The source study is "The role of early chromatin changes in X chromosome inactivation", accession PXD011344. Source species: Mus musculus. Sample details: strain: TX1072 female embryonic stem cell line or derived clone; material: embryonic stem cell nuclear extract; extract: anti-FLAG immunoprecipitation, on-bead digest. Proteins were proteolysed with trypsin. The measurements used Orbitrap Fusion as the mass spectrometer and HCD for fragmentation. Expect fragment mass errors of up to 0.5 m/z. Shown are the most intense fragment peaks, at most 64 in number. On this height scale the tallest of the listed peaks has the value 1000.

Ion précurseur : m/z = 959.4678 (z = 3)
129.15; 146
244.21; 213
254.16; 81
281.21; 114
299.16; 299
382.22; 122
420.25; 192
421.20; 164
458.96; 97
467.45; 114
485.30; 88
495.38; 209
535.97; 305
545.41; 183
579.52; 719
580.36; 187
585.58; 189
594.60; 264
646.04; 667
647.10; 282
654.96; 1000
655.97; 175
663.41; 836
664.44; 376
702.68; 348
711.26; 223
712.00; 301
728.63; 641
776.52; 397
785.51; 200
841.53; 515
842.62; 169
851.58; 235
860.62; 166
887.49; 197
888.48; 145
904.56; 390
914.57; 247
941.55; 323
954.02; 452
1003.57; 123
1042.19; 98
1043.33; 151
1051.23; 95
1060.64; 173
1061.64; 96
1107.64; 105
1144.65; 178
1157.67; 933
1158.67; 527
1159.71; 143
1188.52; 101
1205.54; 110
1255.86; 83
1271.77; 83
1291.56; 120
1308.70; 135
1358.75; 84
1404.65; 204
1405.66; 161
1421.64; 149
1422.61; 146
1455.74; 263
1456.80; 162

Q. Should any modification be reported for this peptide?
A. No, there is none to report.

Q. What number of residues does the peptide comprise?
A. Residue count: 28.

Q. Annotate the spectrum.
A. {"y2 +PK": 244.21, "y5 +GGH": 495.38, "y7 +PA": 663.41, "y8 +L": 776.52, "y9 +Q": 904.56, "y10 +V": 1003.57, "y11 +G": 1060.64, "y12 +P": 1157.67, "y12++": 579.52, "y13 +N": 1271.77, "y14 +S": 1358.75, "y15 +P": 1455.74, "y15++": 728.63, "y23++": 1144.65, "b11": 1205.54, "b12++ +C": 654.96, "b13 +L": 1421.64, "b15+++ +PS": 535.97, "b16++ +N": 860.62, "b20++": 1051.23, "b21++ +L": 1107.64, "y1-H2O": 129.15, "y4-H2O": 420.25, "y9-NH3": 887.49, "b11-NH3": 1188.52, "b12-NH3": 1291.56, "b13-NH3": 1404.65, "b16-H2O++": 851.58, "b20-H2O++": 1042.19, "y7 iso1": 664.44, "y11 iso1": 1061.64, "y12 iso1": 1158.67, "b13-NH3 iso1": 1405.66, "b13 iso1": 1422.61, "y15 iso1": 1456.80}

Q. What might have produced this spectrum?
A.
1. QHEHGTNQSSVCLPSNPGVQLPAGGHPK, probability 99%